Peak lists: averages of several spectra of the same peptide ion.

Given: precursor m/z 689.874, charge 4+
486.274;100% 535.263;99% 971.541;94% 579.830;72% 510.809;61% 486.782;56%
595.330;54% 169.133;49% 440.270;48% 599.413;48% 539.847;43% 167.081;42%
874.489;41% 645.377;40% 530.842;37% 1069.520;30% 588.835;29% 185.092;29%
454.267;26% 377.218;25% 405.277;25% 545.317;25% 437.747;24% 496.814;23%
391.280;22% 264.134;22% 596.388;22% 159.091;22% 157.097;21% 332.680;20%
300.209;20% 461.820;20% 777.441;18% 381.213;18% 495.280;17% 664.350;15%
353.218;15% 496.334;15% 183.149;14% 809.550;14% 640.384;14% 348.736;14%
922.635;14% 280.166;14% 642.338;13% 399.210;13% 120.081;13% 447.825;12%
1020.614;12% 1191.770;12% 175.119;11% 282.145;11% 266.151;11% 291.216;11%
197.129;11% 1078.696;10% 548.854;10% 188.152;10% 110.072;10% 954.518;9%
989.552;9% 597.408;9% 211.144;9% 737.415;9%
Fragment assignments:
| m/z | ion |
|---|---|
| 175.119 | y_1 +R |
| 399.210 | y_3 +HS |
| 595.330 | y_5 +PV |
| 1069.520 | y_9 |
| 535.263 | y_9(2+) |
| 454.267 | b_5(2+) |
| 1020.614 | b_6 +I |
| 510.809 | b_6(2+) |
| 664.350 | y_6-H3PO4 |
| 332.680 | y_6-H3PO4(2+) |
| 874.489 | y_8-H3PO4 |
| 437.747 | y_8-H3PO4(2+) |
| 971.541 | y_9-H3PO4 |
| 486.274 | y_9-H3PO4(2+) |
| 599.413 | b_3-H3PO4 |
| 300.209 | b_3-H3PO4(2+) |
| 348.736 | b_4-H3PO4(2+) |
| 809.550 | b_5-H3PO4 |
| 405.277 | b_5-H3PO4(2+) |
| 922.635 | b_6-H3PO4 |
| 461.820 | b_6-H3PO4(2+) |
| 545.317 | b_7-H2O(2+) |
| 548.854 | b_8-H3PO4(2+) |
| 588.835 | b_8-H2O(2+) |
| 645.377 | b_9-H2O(2+) |
| 737.415 | b_11-H2O(2+) |
| 157.097 | PS-CO internal |
| 167.081 | PS-H2O internal |
| 169.133 | PV-CO internal |
| 183.149 | PL-CO internal |
| 185.092 | PS internal |
| 197.129 | PV internal |
| 211.144 | PL internal |
| 264.134 | PSP-H2O internal |
| 282.145 | PSP internal |
| 381.213 | PSPV internal |
| 110.072 | imm. H |
| 486.782 | y_9-H3PO4(2+) isotope |
Call: (+144.10)-K(+144.10)LS(+79.97)PLISSLPSPVPPLS(+79.97)PVHSR
ID confidence: secure
Alternatives: none in contention
Molecular formula: C114[13C]6H204N30[15N]2O37P2; Calculated mass: 2755.4682 Da; Explained intensity: 69%; Bonds covered: 6 of 21; Protein match: AF4/FMR2 family member 1 (Aff1, O88573); Location: 181-202; Taxon: Mus musculus

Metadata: The specimen is from Mus musculus. Acquired with HCD fragmentation.